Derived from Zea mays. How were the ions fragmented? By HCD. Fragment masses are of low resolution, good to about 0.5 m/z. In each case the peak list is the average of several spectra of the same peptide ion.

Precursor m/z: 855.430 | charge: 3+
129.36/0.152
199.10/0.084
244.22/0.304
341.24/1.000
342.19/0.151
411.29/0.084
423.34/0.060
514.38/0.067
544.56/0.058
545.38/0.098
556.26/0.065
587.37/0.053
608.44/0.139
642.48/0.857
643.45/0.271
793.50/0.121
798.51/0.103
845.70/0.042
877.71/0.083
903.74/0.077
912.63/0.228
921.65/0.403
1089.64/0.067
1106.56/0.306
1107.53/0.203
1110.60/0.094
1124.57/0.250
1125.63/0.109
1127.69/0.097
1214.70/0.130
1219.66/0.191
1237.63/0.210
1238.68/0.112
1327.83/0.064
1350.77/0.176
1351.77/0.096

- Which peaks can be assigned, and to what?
  244.22 = y2, 341.24 = y3, 545.38 = y5, 642.48 = y6, 798.51 = y8, 1127.69 = y11, 1214.70 = y12, 1327.83 = y13, 608.44 = b6, 793.50 = b8, 1124.57 = b11, 1237.63 = b12, 1350.77 = b13, 1110.60 = y11-NH3, 877.71 = y17-H2O(2+), 1106.56 = b11-H2O, 1219.66 = b12-H2O, 903.74 = b18-H2O(2+), 912.63 = y9 or b18(2+), 643.45 = y6 isotope, 1125.63 = b11 isotope, 1238.68 = b12 isotope, 1351.77 = b13 isotope

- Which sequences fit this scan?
  * HLNAATANDESILSNTNGVPGFPPK: confident, 99%

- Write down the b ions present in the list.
  b6, b8, b11, b12 and b13.

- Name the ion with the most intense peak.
  The ion y3 accounts for m/z 341.24: the last 3 residues (PPK), charge 1+.

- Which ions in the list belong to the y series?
  y2, y3, y5, y6, y8, y11, y12 and y13.